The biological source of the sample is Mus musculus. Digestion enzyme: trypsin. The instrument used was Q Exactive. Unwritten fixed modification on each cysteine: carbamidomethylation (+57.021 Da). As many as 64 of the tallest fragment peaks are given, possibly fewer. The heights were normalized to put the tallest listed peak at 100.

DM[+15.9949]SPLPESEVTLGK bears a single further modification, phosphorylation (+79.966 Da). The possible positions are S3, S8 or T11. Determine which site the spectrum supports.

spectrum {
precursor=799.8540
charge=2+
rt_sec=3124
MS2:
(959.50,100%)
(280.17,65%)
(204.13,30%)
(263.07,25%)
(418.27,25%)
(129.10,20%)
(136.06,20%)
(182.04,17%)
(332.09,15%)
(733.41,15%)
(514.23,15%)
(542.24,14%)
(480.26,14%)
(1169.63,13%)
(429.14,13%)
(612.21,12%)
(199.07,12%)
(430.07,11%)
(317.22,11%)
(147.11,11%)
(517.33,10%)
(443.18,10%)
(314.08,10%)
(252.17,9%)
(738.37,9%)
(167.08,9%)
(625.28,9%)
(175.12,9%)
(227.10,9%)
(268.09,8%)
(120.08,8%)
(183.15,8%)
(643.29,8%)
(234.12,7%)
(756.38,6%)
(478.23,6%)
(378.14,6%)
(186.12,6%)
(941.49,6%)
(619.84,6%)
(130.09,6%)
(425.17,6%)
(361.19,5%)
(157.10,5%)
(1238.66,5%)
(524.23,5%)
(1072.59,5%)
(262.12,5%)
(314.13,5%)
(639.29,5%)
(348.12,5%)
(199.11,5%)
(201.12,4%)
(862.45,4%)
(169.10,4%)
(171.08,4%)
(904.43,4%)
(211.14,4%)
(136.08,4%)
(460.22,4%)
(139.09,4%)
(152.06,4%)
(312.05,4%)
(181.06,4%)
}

The answer is S3, corresponding to DM[+15.9949]S[+79.9663]PLPESEVTLGK. Agreement with y9++ at 480.26, y7 at 733.41 and y9 at 959.50 is found for S3 but not for S8. The observation of y4 at 418.27, y7 at 733.41 and y9 at 959.50 is consistent with S3 and inconsistent with T11.

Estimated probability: 99%
Interpreted peaks: 129.10 = y1-H2O; 130.09 = y1-NH3; 147.11 = y1; 183.15 = internal PL-CO; 186.12 = y2-H2O; 199.07 = b2-CH4SO; 199.11 = internal PE-CO; 201.12 = internal VT; 204.13 = y2; 211.14 = internal PL; 227.10 = internal PE; 263.07 = b2; 314.13 = internal PES; 317.22 = y3; 332.09 = b3-H3PO4; 378.14 = internal S[+79.9663]PL; 418.27 = y4; 429.14 = b4-H3PO4; 430.07 = b3; 443.18 = internal PESE; 480.26 = y9++; 517.33 = y5; 619.84 = y12-H3PO4++; 643.29 = internal PESEVT; 733.41 = y7; 862.45 = y8; 941.49 = y9-H2O; 959.50 = y9; 1072.59 = y10; 1169.63 = y11; 1238.66 = y12-H3PO4